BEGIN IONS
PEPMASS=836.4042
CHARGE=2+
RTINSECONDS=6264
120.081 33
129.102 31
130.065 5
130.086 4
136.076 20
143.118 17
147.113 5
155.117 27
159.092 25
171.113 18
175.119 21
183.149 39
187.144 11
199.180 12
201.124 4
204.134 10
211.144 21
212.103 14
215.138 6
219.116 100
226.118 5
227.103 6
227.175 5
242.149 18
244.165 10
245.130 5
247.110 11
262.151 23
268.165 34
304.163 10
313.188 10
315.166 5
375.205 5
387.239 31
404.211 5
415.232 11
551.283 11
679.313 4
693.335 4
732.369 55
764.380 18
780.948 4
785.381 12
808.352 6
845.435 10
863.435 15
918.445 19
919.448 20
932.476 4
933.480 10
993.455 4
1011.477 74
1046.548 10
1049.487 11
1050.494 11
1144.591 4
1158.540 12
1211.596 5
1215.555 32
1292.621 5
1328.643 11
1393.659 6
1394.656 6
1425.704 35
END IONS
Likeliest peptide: M[Oxidation]VPLGFPESFFAEGK
How sure: 99%
Modifications: oxidation on M1 | Chemical formula: C79H114N16O22S | Calculated mass: 1670.8014 Da | Mass error: -4.5 ppm | Intensity explained: 43% | Backbone bonds with an ion: 10 of 14 | Neutral mass: 1670.794 Da
What each peak is: 120.08 (immonium F); 129.10 (y1-H2O); 130.09 (y1-NH3); 147.11 (y1); 204.13 (y2); 219.12 (a2); 247.11 (b2); 268.17 (internal PLG); 315.17 (y3-H2O); 404.21 (y4); 415.23 (internal PLGF); 551.28 (y5); 785.38 (y7); 993.46 (y9-H2O); 1011.48 (y9); 1158.54 (y10); 1215.56 (y11); 1328.64 (y12); 1425.70 (y13)
Likely co-fragmented peptide: AVAFTPNPSKVTELMWPMTVER, charge 3, m/z 835.43; its peaks: 171.11 (b2); 175.12 (y1); 242.15 (b3); 304.16 (y2); 732.37 (y6); 918.45 (y7); 1049.49 (y8)

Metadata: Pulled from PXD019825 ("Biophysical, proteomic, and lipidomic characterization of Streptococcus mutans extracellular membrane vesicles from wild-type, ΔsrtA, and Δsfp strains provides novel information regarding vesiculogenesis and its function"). The specimen is from Streptococcus mutans serotype C. Sample conditions: material: cytoplasmic membrane; medium: Terleckyj defined medium; genotype: srtA deletion. enzyme=trypsin. For these measurements the instrument was Q Exactive HF.